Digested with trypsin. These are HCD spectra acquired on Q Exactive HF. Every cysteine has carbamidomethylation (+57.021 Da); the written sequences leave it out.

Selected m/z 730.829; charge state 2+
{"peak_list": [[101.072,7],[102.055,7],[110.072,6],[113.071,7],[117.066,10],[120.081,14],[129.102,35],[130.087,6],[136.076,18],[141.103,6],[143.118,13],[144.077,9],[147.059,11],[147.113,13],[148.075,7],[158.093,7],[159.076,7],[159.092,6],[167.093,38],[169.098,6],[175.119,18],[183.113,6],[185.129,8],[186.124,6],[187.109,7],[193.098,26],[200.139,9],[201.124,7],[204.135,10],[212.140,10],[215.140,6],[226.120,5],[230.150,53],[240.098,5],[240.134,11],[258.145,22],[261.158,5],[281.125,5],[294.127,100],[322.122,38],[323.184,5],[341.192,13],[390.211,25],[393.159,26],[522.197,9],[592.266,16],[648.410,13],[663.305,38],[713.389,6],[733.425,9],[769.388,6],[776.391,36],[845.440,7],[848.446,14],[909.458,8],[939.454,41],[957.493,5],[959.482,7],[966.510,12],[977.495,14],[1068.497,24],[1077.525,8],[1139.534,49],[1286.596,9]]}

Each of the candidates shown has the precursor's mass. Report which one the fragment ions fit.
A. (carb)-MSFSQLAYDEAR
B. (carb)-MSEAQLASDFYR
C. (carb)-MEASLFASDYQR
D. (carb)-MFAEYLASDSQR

(carb)-MFAEYLASDSQR, candidate D. Matched b and y ions per candidate: 2 for A, 2 for B, 2 for C and 12 for D.

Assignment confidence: 85%
Annotation: a2 294.13, y10 1139.53, y8 939.45, b2 322.12, y6 663.31, y7 776.39, b3 393.16, y3 390.21, y9 1068.50, y1 175.12, Y immonium 136.08, y5 592.27, F immonium 120.08, a1 147.06, b4 522.20, y11 1286.60, internal-LA 185.13, y1-NH3 158.09, E immonium 102.06, Q immonium 101.07, internal-AS 159.08